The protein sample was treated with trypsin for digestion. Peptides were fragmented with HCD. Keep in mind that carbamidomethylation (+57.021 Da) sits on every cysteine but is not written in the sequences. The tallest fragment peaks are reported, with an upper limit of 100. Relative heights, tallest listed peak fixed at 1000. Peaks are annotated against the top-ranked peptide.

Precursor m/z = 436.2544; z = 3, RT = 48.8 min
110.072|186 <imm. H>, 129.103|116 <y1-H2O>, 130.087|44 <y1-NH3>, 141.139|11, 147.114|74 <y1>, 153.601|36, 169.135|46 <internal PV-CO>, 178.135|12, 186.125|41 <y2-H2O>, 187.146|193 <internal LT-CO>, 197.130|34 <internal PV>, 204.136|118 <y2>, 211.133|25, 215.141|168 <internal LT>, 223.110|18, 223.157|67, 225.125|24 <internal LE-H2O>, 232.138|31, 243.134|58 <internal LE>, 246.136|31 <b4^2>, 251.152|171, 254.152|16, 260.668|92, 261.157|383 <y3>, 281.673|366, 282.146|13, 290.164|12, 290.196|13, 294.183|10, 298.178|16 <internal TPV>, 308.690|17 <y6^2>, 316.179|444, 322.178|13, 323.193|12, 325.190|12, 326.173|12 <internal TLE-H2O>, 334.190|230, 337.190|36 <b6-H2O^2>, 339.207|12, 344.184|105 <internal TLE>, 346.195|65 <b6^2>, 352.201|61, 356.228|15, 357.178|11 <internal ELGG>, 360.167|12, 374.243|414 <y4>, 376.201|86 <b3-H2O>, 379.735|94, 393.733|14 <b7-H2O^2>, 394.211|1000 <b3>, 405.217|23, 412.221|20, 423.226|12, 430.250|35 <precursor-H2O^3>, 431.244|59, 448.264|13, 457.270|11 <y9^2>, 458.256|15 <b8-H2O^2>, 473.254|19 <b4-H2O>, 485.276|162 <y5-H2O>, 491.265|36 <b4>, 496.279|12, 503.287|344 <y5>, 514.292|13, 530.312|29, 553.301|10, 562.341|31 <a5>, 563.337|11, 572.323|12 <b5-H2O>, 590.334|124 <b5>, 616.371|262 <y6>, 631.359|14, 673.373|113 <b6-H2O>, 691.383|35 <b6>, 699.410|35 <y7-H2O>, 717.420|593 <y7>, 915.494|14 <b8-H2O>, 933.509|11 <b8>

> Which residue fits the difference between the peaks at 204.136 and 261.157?
Subtraction gives 57.021, which matches the residue mass of glycine (G) (57.021).

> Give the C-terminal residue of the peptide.
Lysine, symbol K.

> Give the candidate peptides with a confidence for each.
[Acetyl]-HLTPVTLELGGK (almost certain, 99%)

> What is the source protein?
Aldehyde dehydrogenase, dimeric NADP-preferring (ALDH3A1, P30838), residues 203 to 214; number of other genes with the same peptide: 3.